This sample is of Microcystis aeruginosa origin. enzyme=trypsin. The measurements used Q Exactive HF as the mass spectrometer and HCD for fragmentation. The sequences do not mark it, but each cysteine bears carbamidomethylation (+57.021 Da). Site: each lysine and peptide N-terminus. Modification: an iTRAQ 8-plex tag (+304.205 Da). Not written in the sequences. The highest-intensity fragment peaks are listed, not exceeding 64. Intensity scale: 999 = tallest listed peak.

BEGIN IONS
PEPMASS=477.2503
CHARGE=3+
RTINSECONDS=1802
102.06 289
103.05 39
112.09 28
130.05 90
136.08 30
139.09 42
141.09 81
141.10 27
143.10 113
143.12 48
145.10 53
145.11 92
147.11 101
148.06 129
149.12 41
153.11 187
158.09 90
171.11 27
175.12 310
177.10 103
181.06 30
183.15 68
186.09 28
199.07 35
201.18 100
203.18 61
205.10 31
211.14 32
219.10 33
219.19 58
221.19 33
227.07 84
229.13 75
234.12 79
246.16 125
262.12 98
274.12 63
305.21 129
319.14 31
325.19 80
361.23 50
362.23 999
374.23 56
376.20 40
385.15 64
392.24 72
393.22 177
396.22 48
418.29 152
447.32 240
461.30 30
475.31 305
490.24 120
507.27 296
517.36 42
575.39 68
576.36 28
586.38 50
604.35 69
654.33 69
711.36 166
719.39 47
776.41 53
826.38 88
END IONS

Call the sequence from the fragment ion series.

The precursor is at m/z 477.2503, its charge is 3+, and its neutral mass is 1428.729 Da.

y ladder from the C-terminus, baseline water + proton = 19.018:
y1 175.12: +156.10 = R
y2 246.16: +71.04 = A
y3 393.22: +147.06 = F
y4 507.27: +114.05 = N
y5 654.33: +147.06 = F
y6 711.36: +57.03 = G
y7 826.38: +115.02 = D
Taking the last y ion from MH+ leaves 603.36 = a gap that fits L/I + W, after taking off the terminal +304.21 (order open)

Here is the b series, read from the N-terminus and starting from a proton (1.007):
b1 362.23: +361.22 = G with the terminal +304.21
b2 475.31: +113.08 = L/I
b3 604.35: +129.04 = E
b4 719.39: +115.04 = D
b5 776.41: +57.02 = G

The match is GLEDGFNFAR (calculated mass 1428.730 Da). The steps do not tell L from I, so the letters chosen there are not shown by the ladders.

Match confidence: 99%
Ion assignments: 175.12 y1 | 246.16 y2 | 393.22 y3 | 507.27 y4 | 654.33 y5 | 711.36 y6 | 826.38 y7 | 362.23 b1 | 475.31 b2 | 604.35 b3 | 719.39 b4 | 776.41 b5 | 158.09 y1-NH3 | 229.13 y2-NH3 | 376.20 y3-NH3 | 490.24 y4-NH3 | 447.32 a2 | 576.36 a3 | 177.10 internal GF-CO | 205.10 internal GF | 234.12 internal FN-CO | 262.12 internal FN | 319.14 internal GFN | 102.06 imm. E | 112.09 imm. R-NH3